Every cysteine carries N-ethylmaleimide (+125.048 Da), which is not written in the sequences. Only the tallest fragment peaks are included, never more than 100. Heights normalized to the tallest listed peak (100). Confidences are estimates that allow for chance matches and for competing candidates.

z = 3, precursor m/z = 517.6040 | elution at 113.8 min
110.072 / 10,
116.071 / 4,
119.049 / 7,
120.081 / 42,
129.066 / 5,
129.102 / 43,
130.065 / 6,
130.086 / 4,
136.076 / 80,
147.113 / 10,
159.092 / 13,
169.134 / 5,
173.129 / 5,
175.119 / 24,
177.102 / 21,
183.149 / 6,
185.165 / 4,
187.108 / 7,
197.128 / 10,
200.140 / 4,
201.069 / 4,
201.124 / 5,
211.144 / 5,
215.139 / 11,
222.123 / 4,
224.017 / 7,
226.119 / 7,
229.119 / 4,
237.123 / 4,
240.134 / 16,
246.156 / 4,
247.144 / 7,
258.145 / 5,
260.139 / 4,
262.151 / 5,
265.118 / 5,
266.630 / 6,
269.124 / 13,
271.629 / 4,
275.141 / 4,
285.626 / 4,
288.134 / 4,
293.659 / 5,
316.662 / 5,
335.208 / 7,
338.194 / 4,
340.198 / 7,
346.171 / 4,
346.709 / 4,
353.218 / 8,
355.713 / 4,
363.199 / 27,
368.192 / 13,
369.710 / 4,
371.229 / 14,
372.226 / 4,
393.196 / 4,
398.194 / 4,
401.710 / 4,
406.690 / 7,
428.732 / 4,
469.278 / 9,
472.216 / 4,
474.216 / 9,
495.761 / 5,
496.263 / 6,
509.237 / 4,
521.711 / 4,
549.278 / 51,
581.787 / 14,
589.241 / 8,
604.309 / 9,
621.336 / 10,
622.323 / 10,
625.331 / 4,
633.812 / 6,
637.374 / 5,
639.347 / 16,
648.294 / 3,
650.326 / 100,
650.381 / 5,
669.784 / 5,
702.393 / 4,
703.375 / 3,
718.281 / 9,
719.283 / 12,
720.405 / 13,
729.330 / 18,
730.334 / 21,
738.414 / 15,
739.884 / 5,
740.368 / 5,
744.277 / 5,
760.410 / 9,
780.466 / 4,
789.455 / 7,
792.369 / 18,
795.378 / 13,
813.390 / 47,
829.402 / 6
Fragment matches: 136.076 imm Y | 159.092 imm W | 175.119 y1 | 183.149 int. LP-CO | 211.144 int. LP | 237.123 int. YT-CO | 240.134 b2-H2O | 258.145 b2 | 260.139 int. TW-CO | 262.151 y2 | 265.118 int. YT | 266.630 y4-NH3++ | 269.124 int. PGN | 275.141 y4++ | 288.134 int. TW | 316.662 y5-H2O++ | 346.171 y3-NH3 | 353.218 b3-H2O | 363.199 y3 | 368.192 int. PGNV | 369.710 b7++ | 371.229 b3 | 398.194 y6-H2O++ | 549.278 y4 | 581.787 y10-H2O++ | 621.336 b6-H2O | 622.323 b6-NH3 | 639.347 b6 | 650.326 y5 | 720.405 b7-H2O | 738.414 b7 | 795.378 y6-H2O | 813.390 y6
Proposed sequence: EKLPGNVYTWTSR (firm)
Modifications: none | Elemental formula: C70H107N19O21 | Precursor neutral mass: 1549.790 Da

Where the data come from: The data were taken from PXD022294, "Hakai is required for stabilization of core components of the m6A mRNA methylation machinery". Species: Drosophila melanogaster. Recorded for this sample: strain: S2R+; material: cells; genotype: control knockdown (lacZ dsRNA). The protein sample was treated with trypsin for digestion. How were the spectra acquired? On Q Exactive Plus, using HCD.